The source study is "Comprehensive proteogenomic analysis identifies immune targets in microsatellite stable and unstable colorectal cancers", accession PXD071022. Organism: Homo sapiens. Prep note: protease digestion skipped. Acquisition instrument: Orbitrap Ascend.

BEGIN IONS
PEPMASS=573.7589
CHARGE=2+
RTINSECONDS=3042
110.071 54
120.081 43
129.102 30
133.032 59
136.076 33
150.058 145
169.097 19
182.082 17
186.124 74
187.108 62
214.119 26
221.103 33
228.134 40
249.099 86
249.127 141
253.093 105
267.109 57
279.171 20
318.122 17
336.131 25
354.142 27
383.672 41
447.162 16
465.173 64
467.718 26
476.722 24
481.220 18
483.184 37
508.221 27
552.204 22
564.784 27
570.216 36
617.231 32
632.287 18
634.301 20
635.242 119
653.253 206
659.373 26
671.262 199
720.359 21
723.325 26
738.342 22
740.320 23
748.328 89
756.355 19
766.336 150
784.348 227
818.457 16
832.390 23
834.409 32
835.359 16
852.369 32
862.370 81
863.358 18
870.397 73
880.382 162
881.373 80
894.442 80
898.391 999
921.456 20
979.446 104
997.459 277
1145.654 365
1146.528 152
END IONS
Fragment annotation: y1 +M = 150.058, y2 +V = 249.127, b2 +EH = 267.109, b3 +S = 354.142, b4 +E = 483.184, b5 +S = 570.216, b6 +T = 671.262, b7 +L = 784.348, b8 +N = 898.391, b9 +V = 997.459, b2-H2O = 249.099, b4-H2O = 465.173, b5-H2O = 552.204, b6-H2O = 653.253, b7-H2O = 766.336, b7-H2O(2+) = 383.672, b8-H2O = 880.382, b9-H2O = 979.446, a7 = 756.355, a8 = 870.397, int NV-CO = 186.124, int NV = 214.119, int LN = 228.134, H immonium = 110.071
Sequences that fit:
* EHSESTLNVM [0.99]
Chemical formula: C46H75N13O19S
Theoretical neutral mass: 1145.5023 Da
Error: +0.8 ppm
Matched intensity: 63%
Backbone bonds with an ion: 8 of 9
Taxon: Homo sapiens
Order not shown by the fragments: E1-H2